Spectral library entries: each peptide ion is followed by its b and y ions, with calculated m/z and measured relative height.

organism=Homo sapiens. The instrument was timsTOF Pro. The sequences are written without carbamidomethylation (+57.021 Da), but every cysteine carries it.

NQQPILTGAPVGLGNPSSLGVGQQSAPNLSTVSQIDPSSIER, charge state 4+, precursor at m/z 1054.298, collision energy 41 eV
304.162  100 (y2) / 371.167  55 (b3) / 417.246  66 (y3) / 522.770  86 (y9 2+)
581.304  35 (b5) / 591.310  96 (y5) / 688.362  100 (y6) / 694.388  99 (b6)
795.436  26 (b7) / 803.389  51 (y7) / 871.950  80 (y16 2+) / 916.473  54 (y8)
923.495  68 (b9) / 950.984  72 (y18 2+) / 1015.013  39 (y19 2+) / 1020.547  31 (b10)
1044.532  52 (y9) / 1119.616  66 (b11) / 1131.564  38 (y10) / 1176.637  7 (b12)
1185.598  16 (y23 2+) / 1242.141  58 (y24 2+) / 1289.721  22 (b13) / 1331.680  35 (y12)
1460.786  30 (b15)

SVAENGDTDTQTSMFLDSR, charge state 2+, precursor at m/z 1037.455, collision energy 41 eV
262.151  47 (y2) / 377.178  47 (y3) / 387.187  95 (b4) / 490.262  86 (y4)
501.230  56 (b5) / 558.252  9 (b6) / 637.330  84 (y5) / 673.279  22 (b7)
768.371  40 (y6) / 774.326  100 (b8) / 855.403  93 (y7) / 889.353  59 (b9)
956.451  42 (y8) / 990.401  9 (b10) / 1084.509  80 (y9) / 1185.557  36 (y10)
1573.680  10 (y14)

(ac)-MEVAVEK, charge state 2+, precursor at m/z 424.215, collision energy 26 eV
276.155  40 (y2) / 303.101  82 (b2) / 375.224  31 (y3) / 446.261  81 (y4)
473.206  70 (b4) / 545.329  18 (y5) / 674.372  100 (y6)

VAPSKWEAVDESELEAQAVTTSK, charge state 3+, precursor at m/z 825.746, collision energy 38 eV
335.193  65 (y3) / 435.229  54 (b8 2+) / 436.240  75 (y4) / 535.309  21 (y5)
606.346  47 (y6) / 606.798  77 (b11 2+) / 734.404  40 (y7) / 771.378  37 (b14 2+)
798.414  100 (b7) / 803.894  49 (y15 2+) / 805.441  68 (y8) / 869.452  43 (b8)
934.484  44 (y9) / 935.447  14 (b17 2+) / 968.520  39 (b9) / 1047.568  26 (y10)
1083.547  47 (b10) / 1153.063  22 (y21 2+) / 1176.611  15 (y11) / 1188.582  41 (y22 2+)
1212.589  41 (b11) / 1392.685  27 (y13)

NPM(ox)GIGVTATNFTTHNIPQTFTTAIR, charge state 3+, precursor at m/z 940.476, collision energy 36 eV
359.138  78 (b3) / 416.160  44 (b4) / 529.244  51 (b5) / 586.265  100 (b6)
685.334  40 (b7) / 857.419  75 (b9) / 874.460  75 (y15 2+) / 893.433  58 (b17 2+)
1017.524  52 (y18 2+) / 1034.563  51 (y9) / 1117.582  69 (y20 2+) / 1146.093  51 (y21 2+)
1202.635  65 (y22 2+)

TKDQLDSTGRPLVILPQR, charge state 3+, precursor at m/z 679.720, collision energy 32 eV
345.177  54 (b3) / 400.230  86 (y3) / 468.305  47 (y8 2+) / 473.235  67 (b4)
513.314  49 (y4) / 551.778  63 (b10 2+) / 574.867  81 (y10 2+) / 586.320  62 (b5)
600.304  39 (b11 2+) / 625.391  42 (y11 2+) / 626.398  31 (y5) / 668.907  38 (y12 2+)
701.346  26 (b6) / 726.420  49 (y13 2+) / 762.923  30 (b14 2+) / 782.962  57 (y14 2+)
846.991  53 (y15 2+) / 904.505  100 (y16 2+) / 935.604  50 (y8)